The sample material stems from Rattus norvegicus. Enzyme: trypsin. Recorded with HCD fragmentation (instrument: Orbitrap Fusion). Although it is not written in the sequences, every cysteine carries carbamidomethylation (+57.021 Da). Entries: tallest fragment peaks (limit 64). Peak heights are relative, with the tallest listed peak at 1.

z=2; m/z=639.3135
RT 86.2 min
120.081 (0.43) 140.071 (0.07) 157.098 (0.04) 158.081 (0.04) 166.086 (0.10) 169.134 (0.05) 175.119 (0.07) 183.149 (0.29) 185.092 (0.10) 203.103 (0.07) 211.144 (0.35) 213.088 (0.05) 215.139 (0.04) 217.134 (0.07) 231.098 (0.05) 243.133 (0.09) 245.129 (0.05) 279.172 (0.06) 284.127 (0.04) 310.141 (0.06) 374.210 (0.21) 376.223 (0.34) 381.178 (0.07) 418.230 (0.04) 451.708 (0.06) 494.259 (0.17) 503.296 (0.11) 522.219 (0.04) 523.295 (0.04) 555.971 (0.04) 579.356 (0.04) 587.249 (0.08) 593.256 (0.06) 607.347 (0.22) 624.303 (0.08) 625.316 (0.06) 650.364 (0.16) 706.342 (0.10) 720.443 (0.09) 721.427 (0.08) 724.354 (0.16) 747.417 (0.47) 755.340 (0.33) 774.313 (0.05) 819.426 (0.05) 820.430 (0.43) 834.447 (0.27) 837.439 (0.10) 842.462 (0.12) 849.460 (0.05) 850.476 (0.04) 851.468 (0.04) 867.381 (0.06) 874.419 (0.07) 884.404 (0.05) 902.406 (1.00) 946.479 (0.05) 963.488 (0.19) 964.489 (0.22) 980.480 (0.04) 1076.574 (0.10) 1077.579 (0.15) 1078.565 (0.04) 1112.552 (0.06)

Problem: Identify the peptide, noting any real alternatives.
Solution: KPDDMPAFPLF, 98%

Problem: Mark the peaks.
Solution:
* 120.081 = immonium F
* 166.086 = y1
* 279.172 = y2
* 376.223 = y3
* 451.708 = b8²⁺
* 523.295 = y4
* 587.249 = b5
* 755.340 = b7
* 874.419 = a8
* 884.404 = b8-H2O
* 902.406 = b8
* 1112.552 = b10

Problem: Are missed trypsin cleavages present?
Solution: None.